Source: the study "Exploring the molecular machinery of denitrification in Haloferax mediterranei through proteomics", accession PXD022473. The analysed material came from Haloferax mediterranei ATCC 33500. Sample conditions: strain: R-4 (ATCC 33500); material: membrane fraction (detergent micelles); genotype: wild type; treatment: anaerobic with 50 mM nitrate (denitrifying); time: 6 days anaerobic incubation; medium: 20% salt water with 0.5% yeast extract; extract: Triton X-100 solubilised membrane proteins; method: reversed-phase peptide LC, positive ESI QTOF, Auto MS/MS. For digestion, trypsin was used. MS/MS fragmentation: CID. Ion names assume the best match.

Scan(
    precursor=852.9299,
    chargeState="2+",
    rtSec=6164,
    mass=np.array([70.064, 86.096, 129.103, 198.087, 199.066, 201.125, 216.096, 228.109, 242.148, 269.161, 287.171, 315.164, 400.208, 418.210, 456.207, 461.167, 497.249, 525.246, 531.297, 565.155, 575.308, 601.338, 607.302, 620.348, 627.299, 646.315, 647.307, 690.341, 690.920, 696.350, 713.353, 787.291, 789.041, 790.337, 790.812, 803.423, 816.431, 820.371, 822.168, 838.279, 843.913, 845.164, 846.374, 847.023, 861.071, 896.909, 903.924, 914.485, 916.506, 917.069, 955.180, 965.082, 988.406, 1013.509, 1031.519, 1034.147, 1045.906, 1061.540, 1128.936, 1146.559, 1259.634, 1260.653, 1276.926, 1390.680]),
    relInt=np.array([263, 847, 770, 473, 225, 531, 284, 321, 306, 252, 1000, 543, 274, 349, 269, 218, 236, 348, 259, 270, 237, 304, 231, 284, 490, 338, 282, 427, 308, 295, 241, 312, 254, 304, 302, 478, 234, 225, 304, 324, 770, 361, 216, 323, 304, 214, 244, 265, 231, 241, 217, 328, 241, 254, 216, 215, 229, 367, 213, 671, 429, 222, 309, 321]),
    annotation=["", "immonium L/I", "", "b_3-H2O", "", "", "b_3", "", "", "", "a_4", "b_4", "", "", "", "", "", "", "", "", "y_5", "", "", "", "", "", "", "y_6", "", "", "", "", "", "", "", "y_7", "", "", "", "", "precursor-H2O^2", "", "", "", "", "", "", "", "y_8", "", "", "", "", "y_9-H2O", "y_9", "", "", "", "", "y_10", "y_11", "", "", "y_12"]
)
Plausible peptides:
1. GTGVMLDDLLDEAISR	very strong
Modified residues: none; Molecular formula: C71H121N19O27S; Mass error: +3.1 ppm; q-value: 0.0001; Species: Haloferax mediterranei; Order not fixed by the main ion series: G1-G3, E12-R16